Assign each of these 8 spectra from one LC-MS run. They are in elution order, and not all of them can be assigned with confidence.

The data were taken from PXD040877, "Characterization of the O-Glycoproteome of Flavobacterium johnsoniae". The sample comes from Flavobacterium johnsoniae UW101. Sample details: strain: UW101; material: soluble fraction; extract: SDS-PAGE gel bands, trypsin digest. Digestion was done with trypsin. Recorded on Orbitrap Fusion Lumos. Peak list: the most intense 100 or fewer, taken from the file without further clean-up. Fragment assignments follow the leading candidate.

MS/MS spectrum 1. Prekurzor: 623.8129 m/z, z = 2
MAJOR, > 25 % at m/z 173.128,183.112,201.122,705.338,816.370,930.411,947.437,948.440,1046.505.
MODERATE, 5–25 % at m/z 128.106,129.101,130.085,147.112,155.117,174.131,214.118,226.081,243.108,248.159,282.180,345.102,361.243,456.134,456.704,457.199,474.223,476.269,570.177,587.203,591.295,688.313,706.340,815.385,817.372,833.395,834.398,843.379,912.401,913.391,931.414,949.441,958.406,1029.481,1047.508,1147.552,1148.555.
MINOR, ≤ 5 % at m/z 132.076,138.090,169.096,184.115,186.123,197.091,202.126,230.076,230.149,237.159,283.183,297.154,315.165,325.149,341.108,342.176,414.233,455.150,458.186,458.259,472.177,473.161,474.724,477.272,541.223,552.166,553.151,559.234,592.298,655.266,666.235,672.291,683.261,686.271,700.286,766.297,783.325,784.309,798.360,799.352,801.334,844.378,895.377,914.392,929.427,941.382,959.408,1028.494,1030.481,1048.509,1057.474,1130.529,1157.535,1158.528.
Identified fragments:
129.101	y1-H2O
130.085	y1-NH3
147.112	y1
173.128	a2
174.131	a2 isotope
183.112	b2-H2O
184.115	b2-H2O isotope
186.123	int. VN-CO
201.122	b2
202.126	b2 isotope
214.118	int. VN
230.076	int. ND
230.149	y2-H2O
243.108	int. NQ
248.159	y2
282.180	b3-H2O
283.183	b3-H2O isotope
297.154	int. TVN-H2O
315.165	int. TVN
342.176	int. VNQ
345.102	int. NDD
361.243	y3
414.233	b4
458.186	int. NDDL
458.259	y4-H2O
472.177	int. NQND
473.161	int. QNDD
474.223	y8^2+
474.724	y8^2+ isotope
476.269	y4
477.272	y4 isotope
591.295	y5
592.298	y5 isotope
688.313	y6-NH3
705.338	y6
706.340	y6 isotope
815.385	y7-H2O
816.370	y7-NH3
817.372	y7-NH3 isotope
833.395	y7
834.398	y7 isotope
929.427	y8-H2O
930.411	y8-NH3
931.414	y8-NH3 isotope
947.437	y8
948.440	y8 isotope
949.441	y8 2nd isotope
1028.494	y9-H2O
1029.481	y9-NH3
1030.481	y9-NH3 isotope
1046.505	y9
1047.508	y9 isotope
1048.509	y9 2nd isotope
1130.529	y10-NH3
1147.552	y10
1148.555	y10 isotope
Leading candidate: VTVNQNDDLTK, 99%

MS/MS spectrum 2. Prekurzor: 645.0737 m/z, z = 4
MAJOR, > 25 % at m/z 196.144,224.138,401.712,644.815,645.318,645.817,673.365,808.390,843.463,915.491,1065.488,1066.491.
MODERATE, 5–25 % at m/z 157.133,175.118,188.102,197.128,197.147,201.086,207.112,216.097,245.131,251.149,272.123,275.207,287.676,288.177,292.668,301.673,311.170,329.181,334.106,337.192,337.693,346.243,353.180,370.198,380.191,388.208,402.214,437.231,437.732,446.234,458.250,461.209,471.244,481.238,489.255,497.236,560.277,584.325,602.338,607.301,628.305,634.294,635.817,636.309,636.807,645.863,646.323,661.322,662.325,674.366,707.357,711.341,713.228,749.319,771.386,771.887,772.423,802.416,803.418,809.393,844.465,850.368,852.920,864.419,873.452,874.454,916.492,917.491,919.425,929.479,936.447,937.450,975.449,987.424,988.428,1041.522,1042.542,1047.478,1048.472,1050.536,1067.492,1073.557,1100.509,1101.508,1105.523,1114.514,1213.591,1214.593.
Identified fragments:
245.131	b4^2+
251.149	b2
272.123	int. AEA
275.207	y2
292.668	b5-H2O^2+
301.673	b5^2+
329.181	int. GATV
337.192	b6^2+
337.693	b6^2+ isotope
346.243	y3
370.198	b3-H2O
388.208	b3
401.712	b7^2+
402.214	b7^2+ isotope
437.231	b8^2+
437.732	b8^2+ isotope
471.244	b4-H2O
489.255	b4
497.236	y4
584.325	b5-H2O
602.338	b5
607.301	y10^2+
634.294	y5
707.357	y12^2+
749.319	y6
771.386	y14^2+
771.887	y14^2+ isotope
802.416	b7
803.418	b7 isotope
850.368	y7
852.920	y15^2+
873.452	b8
874.454	b8 isotope
987.424	y8
988.428	y8 isotope
1100.509	y9
1101.508	y9 isotope
1213.591	y10
1214.593	y10 isotope
Leading candidate: HIHTLAEAYGATVILHTDHC[Trioxidation]AKK, 90%

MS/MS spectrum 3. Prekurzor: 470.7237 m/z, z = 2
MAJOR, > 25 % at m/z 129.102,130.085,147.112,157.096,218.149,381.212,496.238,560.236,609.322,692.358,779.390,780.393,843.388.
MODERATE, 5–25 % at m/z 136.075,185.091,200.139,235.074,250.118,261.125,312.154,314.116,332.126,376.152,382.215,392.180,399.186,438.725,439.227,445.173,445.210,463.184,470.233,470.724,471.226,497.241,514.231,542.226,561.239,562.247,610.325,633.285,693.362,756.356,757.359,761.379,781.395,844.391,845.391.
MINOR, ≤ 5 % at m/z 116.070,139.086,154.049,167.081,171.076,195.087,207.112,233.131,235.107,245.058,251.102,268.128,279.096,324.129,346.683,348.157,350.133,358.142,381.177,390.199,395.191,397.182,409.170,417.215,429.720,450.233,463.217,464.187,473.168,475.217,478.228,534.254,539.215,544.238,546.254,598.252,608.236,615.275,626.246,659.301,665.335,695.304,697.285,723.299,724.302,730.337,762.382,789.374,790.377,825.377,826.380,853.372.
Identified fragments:
129.102	y1-H2O
130.085	y1-NH3
136.075	imm(Y)
147.112	y1
157.096	a2
167.081	b2-H2O
185.091	b2
200.139	y2-H2O
207.112	int. YA-CO
218.149	y2
233.131	int. M[Oxidation]L-CO
235.074	int. SM[Oxidation]
235.107	int. YA
251.102	int. DY-CO
261.125	int. M[Oxidation]L
268.128	b3-CH4SO
279.096	int. DY
314.116	b3-H2O
332.126	b3
348.157	int. SM[Oxidation]L
350.133	int. DYA
376.152	int. M[Oxidation]LD
381.212	y3
382.215	y3 isotope
392.180	int. LDY
417.215	a4
438.725	p-CH4SO^2+
439.227	p-CH4SO^2+ isotope
445.210	b4
463.184	int. SM[Oxidation]LD
463.217	int. LDYA
464.187	int. SM[Oxidation]LD isotope
470.724	p^2+
471.226	p^2+ isotope
478.228	y4-H2O
496.238	y4
497.241	y4 isotope
539.215	int. M[Oxidation]LDY
542.226	b5-H2O
560.236	b5
561.239	b5 isotope
562.247	b5 2nd isotope
609.322	y5
610.325	y5 isotope
659.301	b6-CH4SO
692.358	y6-CH4SO
693.362	y6-CH4SO isotope
695.304	a6
723.299	b6
724.302	b6 isotope
730.337	b7-CH4SO
756.356	y6
757.359	y6 isotope
779.390	y7-CH4SO
780.393	y7-CH4SO isotope
781.395	y7-CH4SO 2nd isotope
825.377	y7-H2O
826.380	y7-H2O isotope
843.388	y7
844.391	y7 isotope
845.391	y7 2nd isotope
Leading candidate: PSM[Oxidation]LDYAK, 99%

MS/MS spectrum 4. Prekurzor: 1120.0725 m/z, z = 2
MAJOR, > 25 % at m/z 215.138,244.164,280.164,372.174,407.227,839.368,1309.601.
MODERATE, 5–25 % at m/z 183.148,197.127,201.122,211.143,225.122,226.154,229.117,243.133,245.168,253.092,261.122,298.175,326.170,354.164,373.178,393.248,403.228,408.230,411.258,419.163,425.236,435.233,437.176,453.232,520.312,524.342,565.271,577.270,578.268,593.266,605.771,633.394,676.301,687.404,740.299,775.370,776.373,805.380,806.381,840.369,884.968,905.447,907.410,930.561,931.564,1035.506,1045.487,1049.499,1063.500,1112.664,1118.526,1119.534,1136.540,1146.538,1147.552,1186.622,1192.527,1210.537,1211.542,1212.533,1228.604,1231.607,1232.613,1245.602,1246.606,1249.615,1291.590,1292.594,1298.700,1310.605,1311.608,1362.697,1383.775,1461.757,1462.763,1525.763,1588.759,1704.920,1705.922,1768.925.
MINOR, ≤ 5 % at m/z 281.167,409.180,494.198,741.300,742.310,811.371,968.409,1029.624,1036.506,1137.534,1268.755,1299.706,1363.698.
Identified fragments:
183.148	int. PL-CO
197.127	int. VP
201.122	int. LS
211.143	int. PL
215.138	a2
225.122	b2-H2O
226.154	y2-H2O
229.117	int. EV
243.133	b2
244.164	y2
245.168	y2 isotope
253.092	int. HD
261.122	int. YP
280.164	int. PLS-H2O
281.167	int. PLS-H2O isotope
298.175	int. PLS
326.170	int. EVP
354.164	b3-H2O
372.174	b3
373.178	b3 isotope
407.227	y3
408.230	y3 isotope
409.180	int. HDGV
411.258	int. PLSI
437.176	int. PSHD
453.232	b4-H2O
494.198	int. PSHDG
520.312	y4
524.342	int. PLSII
593.266	int. PSHDGV
605.771	b11^2+
633.394	y5
687.404	int. PLSIIY
884.968	y16^2+
907.410	b8
930.561	y8
931.564	y8 isotope
1029.624	y9
1035.506	a10
1036.506	a10 isotope
1045.487	b10-H2O
1063.500	b10
1112.664	y10-CH4SO
1146.538	b11-CH4SO
1192.527	b11-H2O
1210.537	b11
1211.542	b11 isotope
1245.602	b12-CH4SO
1246.606	b12-CH4SO isotope
1268.755	y12-CH4SO
1291.590	b12-H2O
1292.594	b12-H2O isotope
1309.601	b12
1310.605	b12 isotope
1311.608	b12 2nd isotope
1383.775	y13-CH4SO
1588.759	b15-H2O
1704.920	y16-CH4SO
1705.922	y16-CH4SO isotope
1768.925	y16
Leading candidate: EIEVPSHDGVM[Oxidation]VPLSIIYPK, 90%

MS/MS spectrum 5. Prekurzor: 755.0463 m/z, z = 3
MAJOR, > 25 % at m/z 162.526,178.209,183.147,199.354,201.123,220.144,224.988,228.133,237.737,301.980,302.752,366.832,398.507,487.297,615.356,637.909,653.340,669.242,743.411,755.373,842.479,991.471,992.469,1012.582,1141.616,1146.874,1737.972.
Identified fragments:
201.123	a2
228.133	int. LN
487.297	y4
615.356	y5
743.411	y6
842.479	y7
991.471	b8
992.469	b8 isotope
1012.582	y9
1141.616	y10
Leading candidate: DLNKYDELMEGLVQQGINR[Dimethyl], 35%

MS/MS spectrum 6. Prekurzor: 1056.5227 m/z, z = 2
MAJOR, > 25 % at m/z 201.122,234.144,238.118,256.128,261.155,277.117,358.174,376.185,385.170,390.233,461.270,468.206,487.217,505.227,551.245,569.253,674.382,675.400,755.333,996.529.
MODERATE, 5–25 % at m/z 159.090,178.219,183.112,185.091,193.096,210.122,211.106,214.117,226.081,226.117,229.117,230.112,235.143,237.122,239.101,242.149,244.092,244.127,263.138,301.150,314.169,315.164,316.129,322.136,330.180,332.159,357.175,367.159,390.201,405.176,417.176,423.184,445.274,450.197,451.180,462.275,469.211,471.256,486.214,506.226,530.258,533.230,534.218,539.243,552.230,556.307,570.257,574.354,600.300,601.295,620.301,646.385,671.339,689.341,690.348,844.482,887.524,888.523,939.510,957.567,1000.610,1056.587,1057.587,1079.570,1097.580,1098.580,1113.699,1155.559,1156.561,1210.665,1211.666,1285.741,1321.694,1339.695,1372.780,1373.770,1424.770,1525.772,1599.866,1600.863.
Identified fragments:
159.090	imm(W)
226.117	int. GVS-H2O
234.144	y2
238.118	b2-H2O
239.101	b2-NH3
242.149	int. IAG
244.127	int. GVS
256.128	b2
315.164	int. AGVS
322.136	int. GTY
357.175	a3
367.159	b3-H2O
385.170	b3
390.233	y4
417.176	int. TWE
423.184	int. TGTY
461.270	y5
462.275	y5 isotope
468.206	b4-H2O
469.211	b4-H2O isotope
486.214	b4
530.258	int. TWEL
569.253	b5-H2O
570.257	b5-H2O isotope
574.354	y6
675.400	y7
755.333	b6-H2O
939.510	y9
996.529	y10
1079.570	y11-H2O
1097.580	y11
1098.580	y11 isotope
1210.665	y12
1211.666	y12 isotope
1321.694	y13-H2O
1339.695	y13
1525.772	y14
Leading candidate: [Acetyl]-VNETTWELTGTYTIAGVSK, 85%

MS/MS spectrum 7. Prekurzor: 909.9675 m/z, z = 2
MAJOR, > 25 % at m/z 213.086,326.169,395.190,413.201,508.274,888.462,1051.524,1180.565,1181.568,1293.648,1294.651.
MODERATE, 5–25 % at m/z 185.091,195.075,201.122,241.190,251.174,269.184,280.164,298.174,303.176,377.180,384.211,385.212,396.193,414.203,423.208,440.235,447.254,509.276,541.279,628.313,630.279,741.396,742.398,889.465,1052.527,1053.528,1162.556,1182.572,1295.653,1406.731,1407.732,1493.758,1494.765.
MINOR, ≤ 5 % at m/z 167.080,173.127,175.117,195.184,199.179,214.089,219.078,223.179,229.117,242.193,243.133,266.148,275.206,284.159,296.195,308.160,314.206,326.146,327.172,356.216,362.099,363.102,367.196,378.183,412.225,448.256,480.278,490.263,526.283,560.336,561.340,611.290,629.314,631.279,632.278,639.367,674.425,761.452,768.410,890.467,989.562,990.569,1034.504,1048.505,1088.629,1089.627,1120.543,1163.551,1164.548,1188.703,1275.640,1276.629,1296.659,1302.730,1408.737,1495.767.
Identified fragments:
173.127	int. LS-CO
175.117	y1
185.091	a2
195.075	b2-H2O
201.122	int. LS
213.086	b2
214.089	b2 isotope
243.133	int. LE
296.195	int. LSI-H2O
298.174	a3
303.176	y3
308.160	b3-H2O
314.206	int. LSI
326.146	int. STH
326.169	b3
327.172	b3 isotope
356.216	int. ILE
395.190	b4-H2O
396.193	b4-H2O isotope
413.201	b4
414.203	b4 isotope
423.208	y4-NH3
440.235	y4
508.274	b5-H2O
509.276	b5-H2O isotope
526.283	b5
541.279	y5
611.290	y6-NH3
628.313	y6
629.314	y6 isotope
639.367	b6
741.396	y7
742.398	y7 isotope
768.410	b7
888.462	y8
889.465	y8 isotope
890.467	y8 2nd isotope
1034.504	y9-NH3
1051.524	y9
1052.527	y9 isotope
1053.528	y9 2nd isotope
1162.556	y10-H2O
1163.551	y10-H2O isotope
1164.548	y10-H2O 2nd isotope
1180.565	y10
1181.568	y10 isotope
1182.572	y10 2nd isotope
1275.640	y11-H2O
1293.648	y11
1294.651	y11 isotope
1295.653	y11 2nd isotope
1296.659	y11 3rd isotope
1406.731	y12
1407.732	y12 isotope
1408.737	y12 2nd isotope
1493.758	y13
1494.765	y13 isotope
1495.767	y13 2nd isotope
Leading candidate: [Delta:H(2)C(2)]-EGLSILEYFISTHGAR, 90%

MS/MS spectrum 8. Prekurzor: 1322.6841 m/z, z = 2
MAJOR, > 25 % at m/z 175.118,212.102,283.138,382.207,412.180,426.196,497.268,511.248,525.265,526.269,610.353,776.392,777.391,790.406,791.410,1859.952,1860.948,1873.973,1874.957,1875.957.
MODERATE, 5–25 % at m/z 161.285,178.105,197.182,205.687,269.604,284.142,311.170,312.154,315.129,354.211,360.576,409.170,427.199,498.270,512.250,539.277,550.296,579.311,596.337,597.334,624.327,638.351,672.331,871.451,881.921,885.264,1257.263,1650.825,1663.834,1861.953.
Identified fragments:
175.118	y1
283.138	int. PNA
284.142	int. PNA isotope
311.170	b3
315.129	int. NAE
354.211	a4
382.207	b4
412.180	int. PNAE
511.248	b5
512.250	b5 isotope
525.265	int. PNAEI
526.269	int. PNAEI isotope
550.296	y4
596.337	a6
610.353	int. PISALQ
624.327	b6
672.331	int. PNAEIF
790.406	y6
791.410	y6 isotope
1663.834	y14
1873.973	y16
Leading candidate: VPNAEIFPISALQNFNVPE[Methyl]VFER, 35%